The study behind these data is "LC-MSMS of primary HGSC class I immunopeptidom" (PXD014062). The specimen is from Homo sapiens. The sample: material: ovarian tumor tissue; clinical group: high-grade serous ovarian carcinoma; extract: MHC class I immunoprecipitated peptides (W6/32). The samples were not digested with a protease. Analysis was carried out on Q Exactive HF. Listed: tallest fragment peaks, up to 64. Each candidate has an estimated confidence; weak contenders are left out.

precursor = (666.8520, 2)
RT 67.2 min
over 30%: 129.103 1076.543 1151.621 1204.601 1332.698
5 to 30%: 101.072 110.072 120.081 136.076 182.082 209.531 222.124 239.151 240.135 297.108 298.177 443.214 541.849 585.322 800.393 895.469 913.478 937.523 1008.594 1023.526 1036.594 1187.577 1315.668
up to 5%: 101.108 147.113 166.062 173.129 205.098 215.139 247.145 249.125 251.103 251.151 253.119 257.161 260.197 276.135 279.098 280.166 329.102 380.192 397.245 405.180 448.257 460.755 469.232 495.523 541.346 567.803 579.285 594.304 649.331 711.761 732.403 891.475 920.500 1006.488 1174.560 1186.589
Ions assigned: 182.08 is y1 +Y, 297.11 is y2 +D, 800.39 is y6, 913.48 is y7 +I, 1076.54 is y8 +Y, 1204.60 is y9 +Q, 257.16 is b2 +KQ, 937.52 is b7, 1036.59 is b8 +V, 1151.62 is b9 +D, 279.10 is y2-H2O, 895.47 is y7-H2O, 1186.59 is y9-H2O, 1187.58 is y9-NH3, 239.15 is b2-H2O, 240.14 is b2-NH3, 920.50 is b7-NH3, 460.76 is b7-NH3++, 567.80 is b9-NH3++, 101.11 is a1, 1008.59 is a8, 1332.70 is parent, 247.15 is internal-FV, 249.13 is internal-TF, 101.07 is Q immonium, 120.08 is F immonium, 136.08 is Y immonium
Ranking: {"KQYIRTFVDY": "almost certain"}
Formula: C63H93N15O17 | Theoretical neutral mass: 1331.6874 Da | Mass error: +1.5 ppm | Bonds covered: 7 of 9 | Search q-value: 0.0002 | Protein's organism: Homo sapiens | Neutral mass: 1331.689 Da | Residues whose order the peaks leave open: R5-F7